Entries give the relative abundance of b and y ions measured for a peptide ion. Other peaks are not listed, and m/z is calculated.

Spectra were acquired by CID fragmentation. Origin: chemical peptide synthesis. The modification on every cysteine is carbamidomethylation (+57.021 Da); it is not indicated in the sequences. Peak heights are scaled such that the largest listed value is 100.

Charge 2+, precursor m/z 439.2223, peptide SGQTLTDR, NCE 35
(145.061 6) [b2]
(175.119 34) [y1]
(252.642 1) [y4(2+)]
(273.119 18) [b3]
(290.146 14) [y2]
(303.166 1) [y5(2+)]
(367.196 77) [y6(2+)]
(374.167 29) [b4]
(391.194 93) [y3]
(395.706 7) [y7(2+)]
(487.251 35) [b5]
(504.278 48) [y4]
(588.299 7) [b6]
(605.325 100) [y5]
(703.326 13) [b7]
(733.384 6) [y6]
(790.405 1) [y7]

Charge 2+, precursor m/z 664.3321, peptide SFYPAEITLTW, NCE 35
(205.097 18) [y1]
(235.108 6) [b2]
(306.145 24) [y2]
(398.171 15) [b3]
(419.229 7) [y3]
(495.224 3) [b4]
(520.277 77) [y4]
(566.261 5) [b5]
(633.361 100) [y5]
(695.304 83) [b6]
(762.403 7) [y6]
(808.388 91) [b7]
(833.440 2) [y7]
(909.435 8) [b8]
(930.493 40) [y8]
(1022.519 16) [b9]
(1093.556 2) [y9]
(1123.567 36) [b10]

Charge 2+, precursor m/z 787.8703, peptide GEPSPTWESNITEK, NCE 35
(276.155 1) [y2]
(284.124 1) [b3]
(371.156 8) [b4]
(377.203 12) [y3]
(410.706 1) [y7(2+)]
(468.209 1) [b5]
(490.287 3) [y4]
(503.746 1) [y8(2+)]
(554.269 1) [y9(2+)]
(569.257 6) [b6]
(602.796 100) [y10(2+)]
(604.330 6) [y5]
(646.312 7) [y11(2+)]
(691.362 21) [y6]
(694.838 5) [y12(2+)]
(755.336 12) [b7]
(759.360 2) [y13(2+)]
(820.405 29) [y7]
(884.378 6) [b8]
(971.411 2) [b9]
(1006.484 20) [y8]
(1085.453 1) [b10]
(1107.532 7) [y9]
(1198.537 8) [b11]
(1204.584 80) [y10]
(1291.616 8) [y11]
(1299.585 2) [b12]
(1388.669 11) [y12]
(1428.628 3) [b13]

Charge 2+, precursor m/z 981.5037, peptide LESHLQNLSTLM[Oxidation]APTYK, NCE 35
(310.176 3) [y2]
(330.166 2) [b3]
(411.224 4) [y3]
(467.225 17) [b4]
(468.251 3) [b8(2+)]
(508.277 58) [y4]
(514.260 3) [y9(2+)]
(562.291 13) [b10(2+)]
(579.314 42) [y5]
(580.309 56) [b5]
(627.824 3) [y11(2+)]
(692.350 5) [b12(2+)]
(708.367 41) [b6]
(726.349 33) [y6]
(748.395 7) [y13(2+)]
(776.395 4) [b14(2+)]
(816.924 55) [y14(2+)]
(822.410 35) [b7]
(826.919 10) [b15(2+)]
(839.433 23) [y7]
(860.440 96) [y15(2+)]
(908.451 19) [b16(2+)]
(924.962 30) [y16(2+)]
(935.495 80) [b8]
(940.481 70) [y8]
(1022.527 12) [b9]
(1027.513 100) [y9]
(1123.574 10) [b10]
(1140.597 33) [y10]
(1236.658 22) [b11]
(1254.640 65) [y11]
(1382.698 54) [y12]
(1383.694 75) [b12]
(1454.731 62) [b13]
(1495.782 38) [y13]
(1551.784 2) [b14]
(1632.841 1) [y14]
(1652.831 2) [b15]
(1719.873 1) [y15]
(1815.895 1) [b16]

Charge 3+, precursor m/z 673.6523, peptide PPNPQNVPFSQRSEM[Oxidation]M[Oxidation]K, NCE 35
(195.113 2) [b2]
(294.148 5) [y2]
(309.156 19) [b3]
(406.208 6) [b4]
(407.183 1) [y6(2+)]
(441.184 8) [y3]
(471.213 2) [y7(2+)]
(534.267 7) [b5]
(636.789 43) [y10(2+)]
(648.310 15) [b6]
(657.258 9) [y5]
(681.849 7) [b12(2+)]
(686.323 7) [y11(2+)]
(725.365 3) [b13(2+)]
(743.345 14) [y12(2+)]
(747.378 33) [b7]
(789.887 33) [b14(2+)]
(807.374 6) [y13(2+)]
(813.359 2) [y6]
(844.431 2) [b8]
(855.901 100) [y14(2+)]
(863.404 22) [b15(2+)]
(912.922 18) [y15(2+)]
(936.922 18) [b16(2+)]
(941.418 4) [y7]
(961.448 25) [y16(2+)]
(991.500 2) [b9]
(1028.450 5) [y8]
(1078.532 1) [b10]
(1175.518 1) [y9]
(1272.571 9) [y10]

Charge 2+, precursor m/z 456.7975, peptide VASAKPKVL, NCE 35
(132.102 1) [y1]
(171.113 17) [b2]
(229.142 2) [b5(2+)]
(231.170 13) [y2]
(258.145 5) [b3]
(277.668 1) [b6(2+)]
(292.710 2) [y5(2+)]
(328.229 1) [y6(2+)]
(329.182 4) [b4]
(341.716 2) [b7(2+)]
(359.265 3) [y3]
(371.745 100) [y7(2+)]
(391.250 17) [b8(2+)]
(407.263 50) [y8(2+)]
(554.330 1) [b6]
(584.413 13) [y5]
(655.450 13) [y6]
(682.425 22) [b7]
(742.482 62) [y7]
(781.493 5) [b8]
(813.519 7) [y8]

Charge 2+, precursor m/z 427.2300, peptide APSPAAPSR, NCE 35
(169.097 19) [b2]
(175.119 2) [y1]
(215.624 1) [y4(2+)]
(251.143 2) [y5(2+)]
(256.129 40) [b3]
(262.151 1) [y2]
(299.669 67) [y6(2+)]
(343.185 93) [y7(2+)]
(353.182 3) [b4]
(359.204 23) [y3]
(391.711 54) [y8(2+)]
(430.241 11) [y4]
(495.256 10) [b6]
(501.278 20) [y5]
(592.309 1) [b7]
(598.331 100) [y6]
(679.341 1) [b8]
(685.363 58) [y7]
(782.416 1) [y8]

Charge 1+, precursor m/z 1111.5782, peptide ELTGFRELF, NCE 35
(401.203 7) [b4]
(408.213 7) [y3]
(548.271 45) [b5]
(564.314 21) [y4]
(704.373 100) [b6]
(711.382 15) [y5]
(768.404 8) [y6]
(833.415 74) [b7]
(869.452 37) [y7]
(946.499 91) [b8]
(982.536 91) [y8]

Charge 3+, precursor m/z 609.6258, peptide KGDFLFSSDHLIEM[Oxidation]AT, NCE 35
(186.124 1) [b2]
(191.103 1) [y2]
(224.613 1) [b4(2+)]
(281.155 1) [b5(2+)]
(301.151 5) [b3]
(338.138 3) [y3]
(398.205 1) [b7(2+)]
(415.707 1) [y7(2+)]
(441.721 1) [b8(2+)]
(448.219 1) [b4]
(467.181 7) [y4]
(499.235 1) [b9(2+)]
(516.737 1) [y9(2+)]
(560.253 4) [y10(2+)]
(561.303 57) [b5]
(567.764 38) [b10(2+)]
(580.265 1) [y5]
(624.306 17) [b11(2+)]
(633.787 1) [y11(2+)]
(680.848 33) [b12(2+)]
(690.329 2) [y12(2+)]
(693.349 2) [y6]
(708.372 25) [b6]
(745.370 29) [b13(2+)]
(763.863 6) [y13(2+)]
(795.404 2) [b7]
(818.887 100) [b14(2+)]
(821.377 2) [y14(2+)]
(849.888 1) [y15(2+)]
(882.436 1) [b8]
(945.435 1) [y8]
(997.463 12) [b9]
(1032.467 1) [y9]
(1119.499 1) [y10]
(1134.521 2) [b10]
(1247.605 1) [b11]
(1360.690 1) [b12]
(1379.651 1) [y12]
(1489.732 1) [b13]

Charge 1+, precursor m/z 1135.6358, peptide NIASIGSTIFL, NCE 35
(386.203 1) [b4]
(392.254 3) [y3]
(493.302 4) [y4]
(499.287 13) [b5]
(556.309 17) [b6]
(580.334 5) [y5]
(637.356 18) [y6]
(643.341 10) [b7]
(744.389 25) [b8]
(750.440 32) [y7]
(837.472 20) [y8]
(857.473 100) [b9]
(908.509 23) [y9]
(1004.541 91) [b10]
(1021.593 2) [y10]

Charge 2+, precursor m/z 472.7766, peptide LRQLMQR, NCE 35
(175.119 52) [y1]
(256.171 1) [b4(2+)]
(270.192 31) [b2]
(274.155 3) [y4(2+)]
(303.178 14) [y2]
(321.691 2) [b5(2+)]
(338.184 4) [y5(2+)]
(385.721 5) [b6(2+)]
(398.251 14) [b3]
(416.235 16) [y6(2+)]
(434.218 34) [y3]
(511.335 25) [b4]
(547.302 31) [y4]
(642.376 57) [b5]
(675.361 97) [y5]
(770.434 100) [b6]
(831.462 1) [y6]

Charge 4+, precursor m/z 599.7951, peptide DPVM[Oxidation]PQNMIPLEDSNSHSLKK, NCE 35
(204.799 1) [y5(3+)]
(213.087 1) [b2]
(233.810 1) [y6(3+)]
(238.166 1) [y4(2+)]
(271.824 1) [y7(3+)]
(275.208 1) [y2]
(300.835 1) [y8(3+)]
(306.695 1) [y5(2+)]
(312.155 1) [b3]
(339.177 1) [y9(3+)]
(350.211 1) [y6(2+)]
(382.191 1) [y10(3+)]
(388.292 1) [y3]
(407.233 1) [y7(2+)]
(419.886 1) [y11(3+)]
(452.237 17) [y12(3+)]
(459.191 1) [b4]
(475.324 1) [y4]
(489.932 2) [y13(3+)]
(533.612 1) [y14(3+)]
(556.244 3) [b5]
(571.626 4) [y15(3+)]
(612.383 1) [y5]
(614.312 1) [y16(3+)]
(629.325 1) [y11(2+)]
(646.663 2) [y17(3+)]
(677.852 100) [y12(2+)]
(684.302 1) [b6]
(695.675 1) [y18(3+)]
(734.394 7) [y13(2+)]
(750.689 1) [b20(3+)]
(761.049 1) [y20(3+)]
(798.345 5) [b7]
(799.914 2) [y14(2+)]
(813.458 1) [y7]
(856.935 2) [y15(2+)]
(900.490 1) [y8]
(920.965 1) [y16(2+)]
(929.386 14) [b8]
(961.425 1) [b17(2+)]
(969.491 1) [y17(2+)]
(1004.941 1) [b18(2+)]
(1015.517 1) [y9]
(1042.470 3) [b9]
(1467.780 1) [y13]
(1598.821 1) [y14]

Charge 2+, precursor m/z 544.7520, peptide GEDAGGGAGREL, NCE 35
(187.071 19) [b2]
(261.145 5) [y2]
(302.098 32) [b3]
(330.177 1) [y7(2+)]
(373.135 36) [b4]
(394.206 6) [y9(2+)]
(414.683 5) [b10(2+)]
(417.246 9) [y3]
(430.157 22) [b5]
(451.720 25) [y10(2+)]
(474.267 75) [y4]
(479.205 65) [b11(2+)]
(487.178 16) [b6]
(516.241 2) [y11(2+)]
(545.304 1) [y5]
(602.326 41) [y6]
(615.237 27) [b8]
(659.347 56) [y7]
(672.258 4) [b9]
(716.369 100) [y8]
(787.406 27) [y9]
(828.359 21) [b10]
(902.433 25) [y10]
(957.402 9) [b11]